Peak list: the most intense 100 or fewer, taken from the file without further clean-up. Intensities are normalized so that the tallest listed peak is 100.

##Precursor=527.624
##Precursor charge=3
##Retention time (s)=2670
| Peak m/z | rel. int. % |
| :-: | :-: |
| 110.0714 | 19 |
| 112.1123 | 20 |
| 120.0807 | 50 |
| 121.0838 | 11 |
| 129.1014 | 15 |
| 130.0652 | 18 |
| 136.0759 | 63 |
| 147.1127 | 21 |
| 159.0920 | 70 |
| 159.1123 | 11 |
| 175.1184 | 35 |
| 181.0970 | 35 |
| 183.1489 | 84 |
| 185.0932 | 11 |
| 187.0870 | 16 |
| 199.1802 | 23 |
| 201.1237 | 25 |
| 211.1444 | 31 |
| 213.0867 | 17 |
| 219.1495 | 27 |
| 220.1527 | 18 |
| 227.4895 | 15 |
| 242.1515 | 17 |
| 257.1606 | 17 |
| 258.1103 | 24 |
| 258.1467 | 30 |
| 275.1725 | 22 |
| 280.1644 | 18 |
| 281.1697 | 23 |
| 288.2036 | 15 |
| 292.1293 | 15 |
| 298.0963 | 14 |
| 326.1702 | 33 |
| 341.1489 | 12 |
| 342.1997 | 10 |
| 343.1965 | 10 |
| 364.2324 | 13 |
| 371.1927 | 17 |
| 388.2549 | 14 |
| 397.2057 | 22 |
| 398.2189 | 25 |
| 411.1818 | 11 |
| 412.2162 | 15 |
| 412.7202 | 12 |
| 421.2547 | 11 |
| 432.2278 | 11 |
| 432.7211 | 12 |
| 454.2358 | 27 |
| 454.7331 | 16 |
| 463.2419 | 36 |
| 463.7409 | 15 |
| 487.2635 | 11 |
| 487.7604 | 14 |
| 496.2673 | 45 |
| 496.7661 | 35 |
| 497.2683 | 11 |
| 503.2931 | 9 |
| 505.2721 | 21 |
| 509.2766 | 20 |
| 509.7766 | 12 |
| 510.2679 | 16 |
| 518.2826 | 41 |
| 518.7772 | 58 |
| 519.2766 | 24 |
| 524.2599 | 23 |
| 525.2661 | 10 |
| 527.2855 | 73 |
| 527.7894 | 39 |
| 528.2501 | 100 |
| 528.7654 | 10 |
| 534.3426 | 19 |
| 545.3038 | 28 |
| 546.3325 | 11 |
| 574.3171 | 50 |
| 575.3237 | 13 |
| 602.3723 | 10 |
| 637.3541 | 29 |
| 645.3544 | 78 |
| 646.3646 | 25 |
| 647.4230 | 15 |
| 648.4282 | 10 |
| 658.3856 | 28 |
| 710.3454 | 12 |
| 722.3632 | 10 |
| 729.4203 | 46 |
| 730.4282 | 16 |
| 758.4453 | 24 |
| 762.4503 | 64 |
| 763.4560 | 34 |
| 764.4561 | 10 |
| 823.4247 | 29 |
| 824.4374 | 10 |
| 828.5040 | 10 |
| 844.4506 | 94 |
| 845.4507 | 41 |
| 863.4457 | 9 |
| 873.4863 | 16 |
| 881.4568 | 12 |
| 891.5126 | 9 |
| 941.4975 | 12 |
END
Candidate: ILHC[Carbamidomethyl]LWLAGEIQK - 99%
Elemental formula: C73H117N19O18S
Theoretical neutral mass: 1579.8545 Da
Source protein: Biliverdin reductase A (BLVRA, A0AAA9T1Q1)
Residues: 302-314
Protein's organism: Bos taurus
Annotation: imm. H 110.0714, y1-H2O 129.1014, y1 147.1127, imm. W 159.0920, a2 199.1802, int(LAG) 242.1515, y2-H2O 257.1606, int(AGE) 258.1103, y2-NH3 258.1467, y2 275.1725, b3 364.2324, int(EIQ) 371.1927, y3 388.2549, int(LHC[Carbamidomethyl]) 411.1818, b6++ 412.2162, b6++ isotope 412.7202, a4 496.2673, a4 isotope 497.2683, b4 524.2599, b4 isotope 525.2661, y5 574.3171, y5 isotope 575.3237, b5 637.3541, y6 645.3544, y7 758.4453, b6 823.4247

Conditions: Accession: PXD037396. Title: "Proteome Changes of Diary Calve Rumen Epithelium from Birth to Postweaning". The sample comes from Bos taurus. Sample conditions: strain: Holstein; material: rumen epithelium. Proteins were proteolysed with trypsin. Fragmentation was carried out by HCD, with Q Exactive HF as the instrument.